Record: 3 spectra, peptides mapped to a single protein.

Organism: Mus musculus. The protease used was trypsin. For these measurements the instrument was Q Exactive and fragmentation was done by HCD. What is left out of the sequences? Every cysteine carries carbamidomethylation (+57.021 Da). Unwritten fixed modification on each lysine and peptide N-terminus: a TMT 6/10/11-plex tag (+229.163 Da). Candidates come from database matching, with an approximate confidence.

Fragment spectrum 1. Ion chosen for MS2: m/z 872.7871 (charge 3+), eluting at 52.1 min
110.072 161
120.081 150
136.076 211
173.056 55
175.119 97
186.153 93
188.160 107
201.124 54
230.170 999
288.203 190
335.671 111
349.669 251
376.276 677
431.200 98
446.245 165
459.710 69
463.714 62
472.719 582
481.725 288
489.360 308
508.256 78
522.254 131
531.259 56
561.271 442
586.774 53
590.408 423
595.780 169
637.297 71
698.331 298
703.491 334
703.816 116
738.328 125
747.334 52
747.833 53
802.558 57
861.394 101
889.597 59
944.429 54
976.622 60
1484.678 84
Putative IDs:
  TDDHYTVETDSFSSVLTIK [99%]
Fragment assignments:
110.072 161 imm H
120.081 150 imm F
136.076 211 imm Y
173.056 55 ?
175.119 97 ?
186.153 93 ?
188.160 107 ?
201.124 54 int TV
230.170 999 cleaved tag
288.203 190 ?
335.671 111 ?
349.669 251 b4++
376.276 677 y1+
431.200 98 b5++
446.245 165 b2+
459.710 69 ?
463.714 62 ?
472.719 582 b6-H2O++
481.725 288 b6++
489.360 308 y2+
508.256 78 ?
522.254 131 b7-H2O++
531.259 56 b7++
561.271 442 b3+
586.774 53 b8-H2O++
590.408 423 y3+
595.780 169 b8++
637.297 71 b9-H2O++
698.331 298 b4+
703.491 334 y4+
703.816 116 b10++
738.328 125 b11-H2O++
747.334 52 b11++
747.833 53 b11++ M+1
802.558 57 y5+
861.394 101 b5+
889.597 59 y6+
944.429 54 b6-H2O+
976.622 60 y7+
1484.678 84 ?

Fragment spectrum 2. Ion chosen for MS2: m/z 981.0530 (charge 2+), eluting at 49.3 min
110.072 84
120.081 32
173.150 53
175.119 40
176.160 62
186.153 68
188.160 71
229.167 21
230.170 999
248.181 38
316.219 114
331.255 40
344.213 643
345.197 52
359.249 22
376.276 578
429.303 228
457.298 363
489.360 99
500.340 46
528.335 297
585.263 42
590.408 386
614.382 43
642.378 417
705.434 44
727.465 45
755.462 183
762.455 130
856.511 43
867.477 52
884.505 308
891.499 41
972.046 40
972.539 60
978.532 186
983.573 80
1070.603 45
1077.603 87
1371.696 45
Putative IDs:
  NLANLEVSEGDTIK [99%]
Fragment assignments:
110.072 84 ?
120.081 32 ?
173.150 53 ?
175.119 40 ?
176.160 62 ?
186.153 68 ?
188.160 71 ?
229.167 21 ?
230.170 999 cleaved tag
248.181 38 ?
316.219 114 a1+
331.255 40 ?
344.213 643 b1+
345.197 52 ?
359.249 22 y1-NH3+
376.276 578 y1+
429.303 228 a2+
457.298 363 b2+
489.360 99 y2+
500.340 46 a3+
528.335 297 b3+
585.263 42 ?
590.408 386 y3+
614.382 43 a4+
642.378 417 b4+
705.434 44 y4+
727.465 45 a5+
755.462 183 b5+
762.455 130 y5+
856.511 43 a6+
867.477 52 b6-NH3+
884.505 308 b6+
891.499 41 y6+
972.046 40 prec-H2O++
972.539 60 prec-NH3++
978.532 186 y7+
983.573 80 b7+
1070.603 45 b8+
1077.603 87 y8+
1371.696 45 b11+

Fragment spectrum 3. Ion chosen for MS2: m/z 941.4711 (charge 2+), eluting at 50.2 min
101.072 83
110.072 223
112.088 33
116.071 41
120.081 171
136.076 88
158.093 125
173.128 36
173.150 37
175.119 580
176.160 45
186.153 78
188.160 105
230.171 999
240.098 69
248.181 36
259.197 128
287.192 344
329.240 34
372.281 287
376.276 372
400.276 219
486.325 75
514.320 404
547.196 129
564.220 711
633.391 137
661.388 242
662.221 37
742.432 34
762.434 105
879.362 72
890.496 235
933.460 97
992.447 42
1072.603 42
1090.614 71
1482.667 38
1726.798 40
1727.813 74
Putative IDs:
  GINFTQLSIDNCDR [99%]
Fragment assignments:
101.072 83 imm Q
110.072 223 ?
112.088 33 imm R-NH3
116.071 41 ?
120.081 171 imm F
136.076 88 ?
158.093 125 y1-NH3+
173.128 36 ?
173.150 37 ?
175.119 580 y1+
176.160 45 ?
186.153 78 ?
188.160 105 ?
230.171 999 cleaved tag
240.098 69 ?
248.181 36 ?
259.197 128 a1+
287.192 344 b1+
329.240 34 ?
372.281 287 a2+
376.276 372 ?
400.276 219 b2+
486.325 75 a3+
514.320 404 b3+
547.196 129 y4-NH3+
564.220 711 y4+
633.391 137 a4+
661.388 242 b4+
662.221 37 y5-NH3+
742.432 34 ?
762.434 105 b5+
879.362 72 y7+
890.496 235 b6+
933.460 97 ?
992.447 42 y8+
1072.603 42 b8-H2O+
1090.614 71 b8+
1482.667 38 y12+
1726.798 40 ?
1727.813 74 ?

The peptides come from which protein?
Titin (Ttn, A2ASS6).